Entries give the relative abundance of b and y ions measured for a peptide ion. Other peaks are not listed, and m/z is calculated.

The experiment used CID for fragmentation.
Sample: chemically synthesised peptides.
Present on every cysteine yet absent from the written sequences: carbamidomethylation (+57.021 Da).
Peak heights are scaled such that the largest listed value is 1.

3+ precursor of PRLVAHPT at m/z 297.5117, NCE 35
120.0655 ... 0.01 (y1+);
127.5842 ... 0.01 (b2++);
184.1263 ... 0.04 (b3++);
213.1108 ... 0.02 (y4++);
217.1183 ... 0.57 (y2+);
233.6604 ... 0.11 (b4++);
254.1611 ... 1.00 (b2+);
269.1790 ... 0.02 (b5++);
319.1870 ... 0.02 (y6++);
337.7085 ... 0.64 (b6++);
367.2452 ... 0.11 (b3+);
386.2348 ... 0.02 (b7++);
397.2376 ... 0.07 (y7++);
425.2143 ... 0.18 (y4+);
466.3136 ... 0.02 (b4+);
524.2827 ... 0.01 (y5+);
537.3508 ... 0.14 (b5+)

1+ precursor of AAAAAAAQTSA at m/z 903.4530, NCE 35
285.1557 ... 0.03 (b4+);
356.1928 ... 0.10 (b5+);
406.1932 ... 0.02 (y4+);
427.2299 ... 0.20 (b6+);
477.2303 ... 0.02 (y5+);
498.2671 ... 0.45 (b7+);
548.2675 ... 0.05 (y6+);
619.3046 ... 0.05 (y7+);
626.3256 ... 0.56 (b8+);
690.3417 ... 0.07 (y8+);
727.3734 ... 1.00 (b9+);
761.3788 ... 0.10 (y9+);
814.4053 ... 0.76 (b10+);
832.4159 ... 0.20 (y10+)

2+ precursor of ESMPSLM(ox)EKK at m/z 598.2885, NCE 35
275.2078 ... 0.21 (y2+);
424.7310 ... 0.47 (y7++);
490.2512 ... 0.37 (y8++);
533.7672 ... 0.21 (y9++);
551.2858 ... 0.05 (y4+);
751.4019 ... 0.11 (y6+);
848.4546 ... 1.00 (y7+);
921.3692 ... 0.11 (b8+);
979.4951 ... 0.05 (y8+);
1049.4642 ... 0.05 (b9+)

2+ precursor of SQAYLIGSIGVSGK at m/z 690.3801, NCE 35
204.1343 ... 0.01 (y2+);
216.0979 ... 0.06 (b2+);
287.1350 ... 0.12 (b3+);
291.1663 ... 0.13 (y3+);
390.2347 ... 0.12 (y4+);
447.2562 ... 0.25 (y5+);
450.1983 ... 0.09 (b4+);
465.7846 ... 0.02 (y10++);
547.3162 ... 0.02 (y11++);
560.3402 ... 0.12 (y6+);
563.2824 ... 0.24 (b5+);
582.8348 ... 0.02 (y12++);
646.8641 ... 0.07 (y13++);
647.3723 ... 0.27 (y7+);
676.3665 ... 0.57 (b6+);
704.3937 ... 1.00 (y8+);
733.3879 ... 0.17 (b7+);
817.4778 ... 0.55 (y9+);
820.4199 ... 0.07 (b8+);
930.5618 ... 0.35 (y10+);
933.5040 ... 0.10 (b9+);
990.5255 ... 0.13 (b10+);
1089.5939 ... 0.18 (b11+);
1093.6252 ... 0.23 (y11+);
1164.6624 ... 0.25 (y12+);
1176.6259 ... 0.09 (b12+);
1233.6473 ... 0.03 (b13+)

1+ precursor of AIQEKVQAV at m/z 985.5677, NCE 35
313.1870 ... 0.04 (b3+);
442.2296 ... 0.15 (b4+);
544.3453 ... 0.07 (y5+);
570.3246 ... 0.18 (b5+);
669.3930 ... 0.83 (b6+);
673.3879 ... 0.07 (y6+);
797.4516 ... 0.56 (b7+);
801.4465 ... 0.05 (y7+);
868.4887 ... 1.00 (b8+)

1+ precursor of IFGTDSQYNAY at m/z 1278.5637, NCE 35
530.2245 ... 0.04 (y4+);
534.2559 ... 0.05 (b5+);
621.2878 ... 0.02 (b6+);
658.2831 ... 0.03 (y5+);
745.3151 ... 0.07 (y6+);
749.3464 ... 0.21 (b7+);
860.3421 ... 0.02 (y7+);
912.4098 ... 0.26 (b8+);
961.3898 ... 0.02 (y8+);
1018.4113 ... 0.18 (y9+);
1026.4528 ... 0.28 (b9+);
1097.4899 ... 1.00 (b10+);
1165.4796 ... 0.05 (y10+)

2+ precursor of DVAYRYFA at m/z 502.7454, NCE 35
215.1026 ... 0.30 (b2+);
237.1234 ... 0.05 (y2+);
286.1397 ... 0.13 (b3+);
384.6874 ... 0.02 (b6++);
395.6978 ... 0.15 (y6++);
400.1867 ... 0.04 (y3+);
445.2320 ... 0.02 (y7++);
449.2031 ... 0.09 (b4+);
458.2216 ... 0.58 (b7++);
556.2878 ... 0.11 (y4+);
605.3042 ... 0.07 (b5+);
719.3511 ... 0.36 (y5+);
768.3675 ... 0.10 (b6+);
790.3882 ... 1.00 (y6+);
915.4359 ... 0.09 (b7+)